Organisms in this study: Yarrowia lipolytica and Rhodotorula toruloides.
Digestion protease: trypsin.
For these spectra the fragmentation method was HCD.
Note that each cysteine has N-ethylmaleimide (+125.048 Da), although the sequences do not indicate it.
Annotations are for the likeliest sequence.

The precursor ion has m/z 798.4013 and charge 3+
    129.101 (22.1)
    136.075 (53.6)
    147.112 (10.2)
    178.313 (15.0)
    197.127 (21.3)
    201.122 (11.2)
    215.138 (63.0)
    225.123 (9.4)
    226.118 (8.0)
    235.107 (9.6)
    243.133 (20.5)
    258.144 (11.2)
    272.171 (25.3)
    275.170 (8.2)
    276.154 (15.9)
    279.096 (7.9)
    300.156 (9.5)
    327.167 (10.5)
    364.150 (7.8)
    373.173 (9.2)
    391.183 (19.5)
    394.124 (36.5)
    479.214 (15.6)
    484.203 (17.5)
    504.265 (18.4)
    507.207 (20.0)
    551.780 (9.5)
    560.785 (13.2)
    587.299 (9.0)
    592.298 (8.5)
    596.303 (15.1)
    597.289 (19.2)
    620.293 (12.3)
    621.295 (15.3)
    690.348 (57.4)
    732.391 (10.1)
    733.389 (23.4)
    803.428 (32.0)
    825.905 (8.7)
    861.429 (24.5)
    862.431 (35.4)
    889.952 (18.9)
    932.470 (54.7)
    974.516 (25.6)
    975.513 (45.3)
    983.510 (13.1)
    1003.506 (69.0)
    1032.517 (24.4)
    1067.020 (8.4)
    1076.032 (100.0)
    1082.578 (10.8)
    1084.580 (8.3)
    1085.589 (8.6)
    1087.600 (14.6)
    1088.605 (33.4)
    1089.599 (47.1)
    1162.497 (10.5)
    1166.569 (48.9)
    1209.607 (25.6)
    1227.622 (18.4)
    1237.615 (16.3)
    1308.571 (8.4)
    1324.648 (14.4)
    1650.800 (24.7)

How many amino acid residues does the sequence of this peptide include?
A total of 21 residues.

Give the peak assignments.
129.101	y1-H2O
136.075	Y immonium
147.112	y1
201.122	int LS
215.138	a2
225.123	b2-H2O
226.118	int PQ
235.107	int AY
243.133	b2
258.144	y2-H2O
276.154	y2
327.167	int PQT
364.150	int YAE
373.173	y3-H2O
391.183	y3
484.203	b5-H2O
504.265	y4
597.289	b6-H2O
690.348	y5
803.428	y6
825.905	y14++
889.952	y15++
932.470	y7
1003.506	y8
1032.517	y18++
1067.020	y19-H2O++
1076.032	y19++
1166.569	y9
1209.607	b12-H2O
1227.622	b12
1237.615	y10
1324.648	y11
1650.800	y14

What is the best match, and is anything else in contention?
ELSDGLKPQTSAYAEIWLDEK (99%)
Apparently also in the isolation window: YDDILIEESAAVQK, charge 2, m/z 797.40; its peaks: y2 275.170, b2 279.096, b3 394.124, b4 507.207, b5 620.293, y7 732.391, y8 861.429, y9 974.516, y10 1087.600